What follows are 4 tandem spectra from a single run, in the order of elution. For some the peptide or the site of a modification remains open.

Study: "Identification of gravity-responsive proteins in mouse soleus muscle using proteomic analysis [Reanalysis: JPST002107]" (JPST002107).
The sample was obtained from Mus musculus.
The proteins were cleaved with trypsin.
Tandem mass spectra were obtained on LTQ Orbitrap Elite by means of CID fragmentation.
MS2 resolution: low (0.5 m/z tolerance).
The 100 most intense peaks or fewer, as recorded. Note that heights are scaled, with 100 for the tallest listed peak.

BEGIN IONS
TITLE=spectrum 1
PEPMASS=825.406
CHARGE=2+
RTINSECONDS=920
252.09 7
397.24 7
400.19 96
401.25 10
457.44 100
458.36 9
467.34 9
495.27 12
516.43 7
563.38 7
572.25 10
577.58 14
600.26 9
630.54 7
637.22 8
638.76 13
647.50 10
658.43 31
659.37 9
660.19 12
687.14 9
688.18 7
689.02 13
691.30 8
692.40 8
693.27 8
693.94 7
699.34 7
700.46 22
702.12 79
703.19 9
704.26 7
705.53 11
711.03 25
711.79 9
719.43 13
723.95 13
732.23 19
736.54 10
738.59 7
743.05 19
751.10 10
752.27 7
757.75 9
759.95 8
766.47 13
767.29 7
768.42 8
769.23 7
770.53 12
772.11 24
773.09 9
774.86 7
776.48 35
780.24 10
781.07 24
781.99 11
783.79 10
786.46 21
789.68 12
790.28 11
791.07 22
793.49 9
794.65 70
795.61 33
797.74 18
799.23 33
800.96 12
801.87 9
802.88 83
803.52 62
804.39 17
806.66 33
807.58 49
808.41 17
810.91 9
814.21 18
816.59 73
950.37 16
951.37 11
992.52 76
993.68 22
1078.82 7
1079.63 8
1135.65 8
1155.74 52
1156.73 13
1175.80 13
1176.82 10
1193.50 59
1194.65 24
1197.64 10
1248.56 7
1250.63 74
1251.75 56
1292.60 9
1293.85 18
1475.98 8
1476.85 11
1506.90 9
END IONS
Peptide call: TQQHYYEKDPK[Carbamidomethyl]R
Confidence in the match: favoured, 70%
Precursor neutral mass: 1648.797 Da
Fragment assignments: 457.44: y3 | 992.52: y7 | 816.59: p-H2O++ | 803.52: b6-H2O | 1193.50: b9 | 1155.74: y8 | 658.43: b5 | 711.03: y10++ | 1194.65: b9 isotope | 993.68: y7 isotope | 700.46: y5 | 950.37: b7 | 1156.73: y8 isotope | 495.27: b4 | 951.37: b7 isotope | 572.25: y4 | 659.37: b5 isotope | 467.34: a4 | 1292.60: y9 | 458.36: y3 isotope | 630.54: a5 | 738.59: b11++ | 774.86: y11++ | 1078.82: b8

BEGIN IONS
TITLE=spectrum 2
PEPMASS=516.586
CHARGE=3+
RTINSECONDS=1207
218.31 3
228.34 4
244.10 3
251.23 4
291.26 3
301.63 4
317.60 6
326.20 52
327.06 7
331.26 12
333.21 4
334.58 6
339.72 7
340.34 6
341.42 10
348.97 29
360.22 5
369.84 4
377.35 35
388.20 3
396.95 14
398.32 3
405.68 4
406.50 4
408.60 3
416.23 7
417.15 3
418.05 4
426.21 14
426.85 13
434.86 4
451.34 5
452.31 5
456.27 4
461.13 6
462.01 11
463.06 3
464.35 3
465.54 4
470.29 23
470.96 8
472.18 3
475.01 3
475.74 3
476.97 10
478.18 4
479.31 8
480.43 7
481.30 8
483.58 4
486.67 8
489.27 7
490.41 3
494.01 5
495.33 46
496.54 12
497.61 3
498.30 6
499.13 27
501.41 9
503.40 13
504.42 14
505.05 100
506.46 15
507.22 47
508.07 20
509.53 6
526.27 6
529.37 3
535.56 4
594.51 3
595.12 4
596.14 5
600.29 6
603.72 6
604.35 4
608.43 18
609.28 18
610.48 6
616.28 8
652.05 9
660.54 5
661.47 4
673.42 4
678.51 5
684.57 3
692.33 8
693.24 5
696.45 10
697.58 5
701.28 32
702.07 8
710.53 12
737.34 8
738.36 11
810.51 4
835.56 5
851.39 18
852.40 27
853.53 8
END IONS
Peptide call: KVLGNPSNEEM[Oxidation]N[Deamidated]AK
Confidence in the match: probable, 90%
Modified residues: oxidation on M11 and deamidation on N12 | Calculated monoisotopic mass: 1546.7297 Da | Protein: Myosin light chain 1/3, skeletal muscle isoform (Myl1, P05977) | Precursor neutral mass: 1546.736 Da | Order not fixed by the main ion series: N5-S7, E10-M11
Fragment assignments: 495.33: b5-NH3 | 701.28: b13++ | 348.97: b7++ | 852.40: y7 | 470.29: y8++ or b9++ | 609.28: y5 | 608.43: b11++ | 396.95: b8-H2O++ | 426.85: y7++ | 710.53: y13++ | 738.36: y6 | 696.45: b7 | 341.42: b3 | 692.33: b13-H2O++ | 853.53: y7 isotope | 697.58: b7 isotope | 228.34: b2 | 810.51: b8 | 333.21: y3 | 218.31: y2 | 398.32: b4

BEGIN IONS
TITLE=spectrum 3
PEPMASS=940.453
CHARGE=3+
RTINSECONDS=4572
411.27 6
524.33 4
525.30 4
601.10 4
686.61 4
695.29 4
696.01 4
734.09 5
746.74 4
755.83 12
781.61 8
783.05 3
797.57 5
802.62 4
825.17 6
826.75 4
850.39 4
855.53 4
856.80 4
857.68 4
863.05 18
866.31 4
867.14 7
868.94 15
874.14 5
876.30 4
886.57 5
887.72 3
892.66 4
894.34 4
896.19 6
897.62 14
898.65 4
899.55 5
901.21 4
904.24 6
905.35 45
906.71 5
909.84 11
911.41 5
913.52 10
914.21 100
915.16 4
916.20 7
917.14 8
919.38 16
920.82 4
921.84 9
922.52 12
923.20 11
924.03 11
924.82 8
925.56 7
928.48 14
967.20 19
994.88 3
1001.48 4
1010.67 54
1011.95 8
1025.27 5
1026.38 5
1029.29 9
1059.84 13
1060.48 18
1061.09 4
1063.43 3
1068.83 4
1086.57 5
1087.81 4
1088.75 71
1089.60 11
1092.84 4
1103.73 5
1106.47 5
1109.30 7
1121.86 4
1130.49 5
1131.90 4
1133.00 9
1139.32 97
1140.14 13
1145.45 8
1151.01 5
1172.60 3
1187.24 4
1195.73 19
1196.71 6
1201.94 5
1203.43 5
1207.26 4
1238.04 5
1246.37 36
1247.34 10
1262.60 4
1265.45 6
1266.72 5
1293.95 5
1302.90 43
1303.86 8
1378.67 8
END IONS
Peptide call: TILTLTGVSSLEDVKSNQESDC[Carbamidomethyl]M[Oxidation]FK isolated at M+1
Confidence in the match: uncertain, 50%
Lower-ranked matches: TILTLTGVSSLEDVKSNQ[Deamidated]ESDC[Carbamidomethyl]M[Oxidation]FK, outside chance, 20%; TILTLTGVSSLEDVKSN[Deamidated]QESDC[Carbamidomethyl]M[Oxidation]FK, outside chance, 15%
Protein: Glycerol-3-phosphate phosphatase (Pgp, Q8CHP8) | Precursor neutral mass: 2818.337 Da (M+1 peak)
Fragment assignments, taking the likeliest candidate: 1139.32: y20++ | 1088.75: y19++ | 1010.67: y17++ | 1302.90: y23++ | 1246.37: y22++ | 967.20: y16++ | 1195.73: y21++ | 1060.48: y8 | 868.94: y23+++ | 1059.84: y18++ | 923.20: y15++ | 781.61: b8-H2O | 411.27: b4-H2O | 1086.57: b11 | 886.57: b9 | 601.10: y4 | 887.72: b9 isotope

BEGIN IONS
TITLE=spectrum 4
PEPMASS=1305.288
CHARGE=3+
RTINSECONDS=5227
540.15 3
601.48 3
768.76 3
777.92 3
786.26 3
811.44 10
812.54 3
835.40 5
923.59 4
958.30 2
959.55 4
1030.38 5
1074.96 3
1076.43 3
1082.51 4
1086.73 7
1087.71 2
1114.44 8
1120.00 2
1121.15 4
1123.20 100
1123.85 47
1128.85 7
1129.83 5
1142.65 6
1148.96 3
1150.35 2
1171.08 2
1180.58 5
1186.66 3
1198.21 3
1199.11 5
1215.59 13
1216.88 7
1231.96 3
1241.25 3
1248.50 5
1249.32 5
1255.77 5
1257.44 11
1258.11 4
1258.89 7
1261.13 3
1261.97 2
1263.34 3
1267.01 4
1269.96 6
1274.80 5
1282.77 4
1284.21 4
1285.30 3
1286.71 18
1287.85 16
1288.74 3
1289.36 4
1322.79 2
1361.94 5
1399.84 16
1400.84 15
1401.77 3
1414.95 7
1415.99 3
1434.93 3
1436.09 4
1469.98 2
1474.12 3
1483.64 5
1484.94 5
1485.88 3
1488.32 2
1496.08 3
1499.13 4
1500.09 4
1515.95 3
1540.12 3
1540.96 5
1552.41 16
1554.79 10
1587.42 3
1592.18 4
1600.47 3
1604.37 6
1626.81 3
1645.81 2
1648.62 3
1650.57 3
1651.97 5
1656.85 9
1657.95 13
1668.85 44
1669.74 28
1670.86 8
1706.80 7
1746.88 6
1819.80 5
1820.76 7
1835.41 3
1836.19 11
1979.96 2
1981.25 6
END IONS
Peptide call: KYEATLEKC[Carbamidomethyl]C[Carbamidomethyl]AEAN[Deamidated]PPAC[Carbamidomethyl]YGTVLAEFQPLVEEPK
Confidence in the match: probable, 90%
Lower-ranked matches: KYEATLEKC[Carbamidomethyl]C[Carbamidomethyl]AEANPPAC[Carbamidomethyl]YGTVLAEFQPLVEEPK isolated at M+1, outside chance, 10%
Deamidation and a 13C precursor both add about 1 Da.
Modified residues: carbamidomethylation on C9, carbamidomethylation on C10, deamidation on N14 and carbamidomethylation on C18 | Calculated monoisotopic mass: 3912.8260 Da | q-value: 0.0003 | Protein: Albumin (Alb, P07724) | Precursor neutral mass: 3912.842 Da | Order not fixed by the main ion series: K1-E12, P15-A17, C18-Y19, G20-V22, P28-L29, P33-K34
Fragment assignments, taking the likeliest candidate: 1123.20: y20++ | 1286.71: y11 | 1552.41: b27++ | 1287.85: y11 isotope | 1399.84: y12 | 1400.84: y12 isotope | 1215.59: y10 | 1836.19: b32++ | 811.44: y7 | 1554.79: b13 | 1656.85: y15 | 1706.80: b30++ | 1086.73: y9 | 1483.64: b12 | 1180.58: y21++ | 1258.11: b22++ | 812.54: y7 isotope | 601.48: y5 | 1087.71: y9 isotope | 1979.96: y17 | 1488.32: b26++